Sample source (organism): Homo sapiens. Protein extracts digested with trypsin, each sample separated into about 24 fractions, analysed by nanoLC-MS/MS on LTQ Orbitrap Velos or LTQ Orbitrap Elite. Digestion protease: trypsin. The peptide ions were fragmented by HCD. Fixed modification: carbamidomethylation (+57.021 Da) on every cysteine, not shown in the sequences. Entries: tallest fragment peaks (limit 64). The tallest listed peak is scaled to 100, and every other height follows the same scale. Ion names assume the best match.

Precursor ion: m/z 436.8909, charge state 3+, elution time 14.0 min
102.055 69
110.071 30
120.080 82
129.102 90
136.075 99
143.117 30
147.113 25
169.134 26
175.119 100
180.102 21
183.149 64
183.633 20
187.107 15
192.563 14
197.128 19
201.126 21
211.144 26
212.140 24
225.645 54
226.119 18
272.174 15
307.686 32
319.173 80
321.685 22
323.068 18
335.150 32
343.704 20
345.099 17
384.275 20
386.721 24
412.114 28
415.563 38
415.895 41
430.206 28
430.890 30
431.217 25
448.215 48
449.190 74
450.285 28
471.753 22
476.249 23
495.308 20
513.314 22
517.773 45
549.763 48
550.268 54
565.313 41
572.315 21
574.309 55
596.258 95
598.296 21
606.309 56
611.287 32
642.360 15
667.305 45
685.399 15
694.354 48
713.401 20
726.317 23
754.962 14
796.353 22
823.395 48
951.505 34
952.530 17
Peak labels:
- y1 +R, 175.119
- y3 +FK, 450.285
- y3^2, 225.645
- y4 +D, 565.313
- y5 +E, 694.354
- y6 +E, 823.395
- y7^2 +K, 476.249
- y8^2 +M(+15.99), 549.763
- y9^2 +L, 606.309
- b2 +PL, 211.144
- y9-CH4SO^2, 574.309
- b5-NH3, 598.296
- a2, 183.149
- p-CH4SO^3, 415.563
- p-H2O^3, 430.890
- p-NH3^3, 431.217
- Imm-E, 102.055
- Imm-F, 120.080
- p-CH4SO^3 isotope, 415.895
- y8^2 isotope, 550.268
First choice: PLM(+15.99)KEEDFKR
Conf.: 99%
Modified residues: oxidation on M3
Precursor error: -2.7 ppm
Matched intensity: 41%
Bond coverage: 8 of 9
From protein: Carnitine O-palmitoyltransferase 1, liver isoform (CPT1A, P50416)
Position in protein: 192-201
Organism: Homo sapiens
Observed mass: 1307.651 Da
Order not fixed by the main ion series: F8-K9